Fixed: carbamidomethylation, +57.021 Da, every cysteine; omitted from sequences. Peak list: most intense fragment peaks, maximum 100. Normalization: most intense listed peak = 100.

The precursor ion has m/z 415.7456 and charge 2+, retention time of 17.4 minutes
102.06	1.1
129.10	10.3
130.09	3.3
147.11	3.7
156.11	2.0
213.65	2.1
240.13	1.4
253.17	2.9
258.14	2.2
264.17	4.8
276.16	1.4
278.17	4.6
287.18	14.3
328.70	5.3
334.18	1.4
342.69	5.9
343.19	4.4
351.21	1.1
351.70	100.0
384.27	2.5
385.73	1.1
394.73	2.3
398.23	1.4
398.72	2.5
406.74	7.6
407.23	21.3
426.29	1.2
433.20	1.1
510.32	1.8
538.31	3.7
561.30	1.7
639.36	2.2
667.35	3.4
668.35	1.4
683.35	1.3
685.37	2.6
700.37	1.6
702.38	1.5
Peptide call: KRGNVEK - fair
Ions assigned:
ion	m/z
y6++	351.70
precursor-NH3++	407.23
y1-H2O	129.10
precursor-H2O++	406.74
b6++	342.69
b5++	278.17
y6-NH3++	343.19
b5-NH3	538.31
y1	147.11
b6-NH3	667.35
y1-NH3	130.09
y6-NH3	685.37
y2-H2O	258.14
y6	702.38
y2	276.16
b6-NH3++	334.18
imm(E)	102.06

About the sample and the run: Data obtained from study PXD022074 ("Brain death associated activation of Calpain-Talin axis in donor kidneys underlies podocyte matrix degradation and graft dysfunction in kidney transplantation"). The sample comes from Homo sapiens. Conditions of this sample: run type: fraction series; material: kidney cortex biopsy, pooled; fraction: gel slice 04. The sample was digested using trypsin. Mass spectrometer: Q Exactive HF.